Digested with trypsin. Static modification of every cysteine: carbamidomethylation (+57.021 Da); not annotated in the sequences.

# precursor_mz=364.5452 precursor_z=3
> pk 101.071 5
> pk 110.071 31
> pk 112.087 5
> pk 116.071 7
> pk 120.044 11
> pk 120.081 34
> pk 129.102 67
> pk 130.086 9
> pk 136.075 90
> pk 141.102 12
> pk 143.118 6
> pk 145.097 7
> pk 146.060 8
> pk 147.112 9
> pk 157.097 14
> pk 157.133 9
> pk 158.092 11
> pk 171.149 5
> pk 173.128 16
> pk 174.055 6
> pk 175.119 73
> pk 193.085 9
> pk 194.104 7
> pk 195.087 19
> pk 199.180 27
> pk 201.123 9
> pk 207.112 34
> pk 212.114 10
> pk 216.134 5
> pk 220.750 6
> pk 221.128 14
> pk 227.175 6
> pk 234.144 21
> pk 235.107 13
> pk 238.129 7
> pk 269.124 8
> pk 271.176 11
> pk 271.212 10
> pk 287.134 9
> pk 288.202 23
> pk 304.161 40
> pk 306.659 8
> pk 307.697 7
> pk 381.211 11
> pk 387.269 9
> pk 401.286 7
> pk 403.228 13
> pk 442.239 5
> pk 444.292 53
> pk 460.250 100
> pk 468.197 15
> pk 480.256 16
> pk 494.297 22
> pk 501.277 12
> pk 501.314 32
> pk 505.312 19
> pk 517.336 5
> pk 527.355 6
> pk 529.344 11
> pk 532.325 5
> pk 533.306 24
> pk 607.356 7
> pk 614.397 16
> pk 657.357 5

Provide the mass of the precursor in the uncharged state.
It comes to 1090.614 Da, via (m/z − 1.00728) × 3.

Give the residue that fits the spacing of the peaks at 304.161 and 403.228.
Delta = 99.067; match: valine (V) (residue mass 99.068).

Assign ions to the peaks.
{"y1": 175.12, "y2": 304.16, "y3": 403.23, "y4": 460.25, "b5": 533.31, "y1-17": 158.09, "y2-17": 287.13, "y4-18": 442.24, "a5": 505.31, "imm(R-17)": 112.09, "imm(F)": 120.08}

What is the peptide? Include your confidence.
KISFGVGVER
How sure: 99%
Also possible: none

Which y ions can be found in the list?
y1, y2, y3 and y4.

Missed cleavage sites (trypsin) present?
1, namely after K1.

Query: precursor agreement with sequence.
Against the calculated m/z of 364.5451, the error is +0.3 ppm.

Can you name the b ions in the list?
b5.